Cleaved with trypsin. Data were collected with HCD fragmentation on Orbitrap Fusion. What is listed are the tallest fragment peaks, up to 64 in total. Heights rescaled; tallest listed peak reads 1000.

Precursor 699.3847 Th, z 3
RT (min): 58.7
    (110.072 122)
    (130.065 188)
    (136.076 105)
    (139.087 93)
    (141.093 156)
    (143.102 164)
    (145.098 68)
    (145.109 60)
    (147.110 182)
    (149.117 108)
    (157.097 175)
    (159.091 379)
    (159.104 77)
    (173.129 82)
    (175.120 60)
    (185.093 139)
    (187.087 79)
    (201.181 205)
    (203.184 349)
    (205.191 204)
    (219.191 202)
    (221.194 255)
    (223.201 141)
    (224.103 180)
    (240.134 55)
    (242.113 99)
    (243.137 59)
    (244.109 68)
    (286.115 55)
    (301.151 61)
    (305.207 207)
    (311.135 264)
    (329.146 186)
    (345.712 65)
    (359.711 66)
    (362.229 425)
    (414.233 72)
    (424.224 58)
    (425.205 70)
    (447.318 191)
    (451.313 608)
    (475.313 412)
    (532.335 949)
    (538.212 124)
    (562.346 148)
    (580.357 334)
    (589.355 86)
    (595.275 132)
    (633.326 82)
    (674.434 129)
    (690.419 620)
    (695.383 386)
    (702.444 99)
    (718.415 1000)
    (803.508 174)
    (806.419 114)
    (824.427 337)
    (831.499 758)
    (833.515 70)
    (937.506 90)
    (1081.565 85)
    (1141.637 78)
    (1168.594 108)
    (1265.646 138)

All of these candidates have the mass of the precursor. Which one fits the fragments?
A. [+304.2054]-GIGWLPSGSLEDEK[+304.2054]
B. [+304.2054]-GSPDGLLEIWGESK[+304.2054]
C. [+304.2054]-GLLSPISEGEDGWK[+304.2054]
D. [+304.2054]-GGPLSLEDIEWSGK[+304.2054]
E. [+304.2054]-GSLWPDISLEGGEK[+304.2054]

Answer: A, [+304.2054]-GIGWLPSGSLEDEK[+304.2054].

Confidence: 0.99
Annotated peaks: {"y1": 451.313, "y2": 580.357, "y3": 695.383, "y4": 824.427, "y5": 937.506, "y7": 1081.565, "y8": 1168.594, "y9": 1265.646, "y9²⁺": 633.326, "b1": 362.229, "b2": 475.313, "b3": 532.335, "b4": 718.415, "b5": 831.499, "y2-H2O": 562.346, "y4-H2O": 806.419, "a2": 447.318, "a4": 690.419, "a5": 803.508, "internal PSG-H2O": 224.103, "internal PSG": 242.113, "internal PSGS": 329.146, "immonium W": 159.091}